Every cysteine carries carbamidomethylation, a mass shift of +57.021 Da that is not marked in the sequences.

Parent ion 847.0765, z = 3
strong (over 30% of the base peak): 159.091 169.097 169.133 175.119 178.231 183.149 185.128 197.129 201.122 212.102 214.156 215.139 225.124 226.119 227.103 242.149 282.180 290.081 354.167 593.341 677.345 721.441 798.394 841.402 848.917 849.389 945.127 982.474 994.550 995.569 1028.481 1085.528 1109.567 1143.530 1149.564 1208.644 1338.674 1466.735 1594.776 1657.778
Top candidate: QLELACETQEEVDSWKASFLR
Match probability: 99%
Mods: only the fixed ones
Formula: C110H171N29O38S
Calculated monoisotopic mass: 2538.2061 Da
Mass error: +0.6 ppm
Backbone bonds with an ion: 10 of 20
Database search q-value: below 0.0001
Protein match: Dynamin-1 (Dnm1, P39053)
Protein's organism: Mus musculus
Stretches of unproven order: Q1-L2, E3-L4, A5-T8, S14-W15, A17-L20
Interpreted peaks: 175.12 y1; 593.34 y5; 721.44 y6; 994.55 y8; 1109.57 y9; 1208.64 y10; 1466.74 y12; 1594.78 y13; 1028.48 y17^2+; 242.15 b2; 225.12 b2-NH3; 354.17 b3-NH3; 214.16 a2; 841.40 precursor-NH3^3+; 185.13 int. LA; 290.08 int. CE; 159.09 Imm-W

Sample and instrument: The sample material stems from Mus musculus. Recorded for this sample: strain: C57; material: sensorimotor cortex homogenate; treatment: monomeric alpha-synuclein (control); time: 3 months post-injection; extract: phosphopeptide enrichment (PolyMAC). Digestion of the proteins employed trypsin. Instrument used: Orbitrap Fusion Lumos. Fragmentation used: HCD.